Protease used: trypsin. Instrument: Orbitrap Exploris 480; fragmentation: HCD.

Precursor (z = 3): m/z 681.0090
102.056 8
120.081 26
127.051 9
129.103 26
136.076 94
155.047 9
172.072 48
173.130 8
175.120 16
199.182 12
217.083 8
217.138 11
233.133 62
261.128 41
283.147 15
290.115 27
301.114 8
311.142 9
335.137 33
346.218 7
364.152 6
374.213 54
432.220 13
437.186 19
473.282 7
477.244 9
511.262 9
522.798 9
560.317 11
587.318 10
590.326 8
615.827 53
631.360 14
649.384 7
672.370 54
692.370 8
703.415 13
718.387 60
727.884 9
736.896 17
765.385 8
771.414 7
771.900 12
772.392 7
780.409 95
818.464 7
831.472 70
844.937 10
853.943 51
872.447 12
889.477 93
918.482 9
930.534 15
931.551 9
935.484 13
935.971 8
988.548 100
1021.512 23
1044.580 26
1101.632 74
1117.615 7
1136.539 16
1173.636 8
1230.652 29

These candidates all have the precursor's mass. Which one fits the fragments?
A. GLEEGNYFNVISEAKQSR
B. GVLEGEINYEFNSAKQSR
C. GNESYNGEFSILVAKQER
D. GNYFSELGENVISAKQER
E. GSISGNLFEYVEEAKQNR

It's D: GNYFSELGENVISAKQER.

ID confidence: near certain
Fragment assignments:
- 780.409: y14++
- 136.076: imm(Y)
- 831.472: y7
- 718.387: y6
- 672.370: y12++
- 615.827: y11++
- 853.943: y15++
- 172.072: b2
- 335.137: b3
- 1230.652: y11
- 120.081: imm(F)
- 1044.580: y9
- 736.896: y13++
- 175.120: y1
- 283.147: int YF-CO
- 930.534: y8
- 631.360: y5
- 432.220: y3
- 935.484: y16++
- 771.900: y14-NH3++
- 560.317: y4
- 844.937: y15-H2O++
- 587.318: y10++
- 311.142: int YF
- 155.047: b2-NH3
- 522.798: y9++
- 727.884: y13-H2O++
- 1173.636: y10
- 301.114: int GEN
- 217.083: int SE
- 102.056: imm(E)
- 771.414: y14-H2O++
- 364.152: int FSE